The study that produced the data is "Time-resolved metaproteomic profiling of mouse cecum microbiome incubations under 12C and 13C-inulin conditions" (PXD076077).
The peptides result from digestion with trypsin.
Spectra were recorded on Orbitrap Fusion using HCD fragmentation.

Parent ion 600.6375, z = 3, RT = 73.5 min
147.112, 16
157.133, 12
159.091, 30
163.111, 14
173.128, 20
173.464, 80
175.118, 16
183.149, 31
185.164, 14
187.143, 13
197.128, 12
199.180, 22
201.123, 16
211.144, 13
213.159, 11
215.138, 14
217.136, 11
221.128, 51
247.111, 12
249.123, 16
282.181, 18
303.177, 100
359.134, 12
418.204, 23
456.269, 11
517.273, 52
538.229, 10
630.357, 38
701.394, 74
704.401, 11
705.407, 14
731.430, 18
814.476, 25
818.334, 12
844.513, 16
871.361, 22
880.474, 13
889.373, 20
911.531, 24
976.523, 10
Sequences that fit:
1) TFGSYFDAPIAIVDQR (confidence 99%)
Mods: none | Chemical formula: C83H122N20O25 | Calculated monoisotopic mass: 1798.8890 Da | Explained intensity: 61% | Cleavages seen: 10 of 15 | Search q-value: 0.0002 | Residues the ladder does not order: T1-F2, G3-D7
Fragment assignments: {"y1": 175.118, "int. PI-CO": 183.149, "int. IV-CO": 185.164, "int. PI": 211.144, "int. IV": 213.159, "a2": 221.128, "b2": 249.123, "int. API": 282.181, "y2": 303.177, "y3": 418.204, "y8^2": 456.269, "y4": 517.273, "b5-H2O": 538.229, "y5": 630.357, "y6": 701.394, "y7": 814.476, "b7": 818.334, "b8-H2O": 871.361, "b8": 889.373, "y8": 911.531}